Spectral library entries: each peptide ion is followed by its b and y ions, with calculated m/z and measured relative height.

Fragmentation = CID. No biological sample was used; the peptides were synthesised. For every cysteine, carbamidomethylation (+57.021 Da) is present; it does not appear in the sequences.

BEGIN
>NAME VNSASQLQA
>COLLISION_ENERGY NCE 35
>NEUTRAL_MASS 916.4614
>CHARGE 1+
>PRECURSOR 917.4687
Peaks
(331.198,0.03) <y3>;(372.188,0.01) <b4>;(459.256,0.07) <y4>;(546.288,0.12) <y5>;(587.278,0.26) <b6>;
(617.325,0.07) <y6>;(700.362,0.74) <b7>;(704.357,0.21) <y7>;(818.400,0.03) <y8>;(828.421,1.00) <b8>
END

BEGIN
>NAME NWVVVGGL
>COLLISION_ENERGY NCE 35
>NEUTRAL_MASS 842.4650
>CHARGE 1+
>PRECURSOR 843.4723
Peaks
(301.130,0.19) <b2>;(345.213,0.03) <y4>;(400.198,0.62) <b3>;(444.282,0.25) <y5>;(499.266,1.00) <b4>;
(543.350,0.14) <y6>;(598.335,0.91) <b5>;(655.356,0.41) <b6>;(712.378,0.49) <b7>;(729.429,0.03) <y7>
END

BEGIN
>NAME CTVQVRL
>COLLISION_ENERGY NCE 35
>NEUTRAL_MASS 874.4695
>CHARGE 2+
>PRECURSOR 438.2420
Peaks
(132.102,0.02) <y1>;(262.086,0.37) <b2>;(288.203,0.46) <y2>;(307.703,0.07) <y5^2+>;(358.227,0.13) <y6^2+>;
(361.154,0.20) <b3>;(372.695,0.63) <b6^2+>;(387.271,0.43) <y3>;(489.213,0.11) <b4>;(515.330,0.80) <y4>;
(588.281,0.09) <b5>;(614.398,1.00) <y5>;(715.446,0.07) <y6>;(744.382,0.07) <b6>
END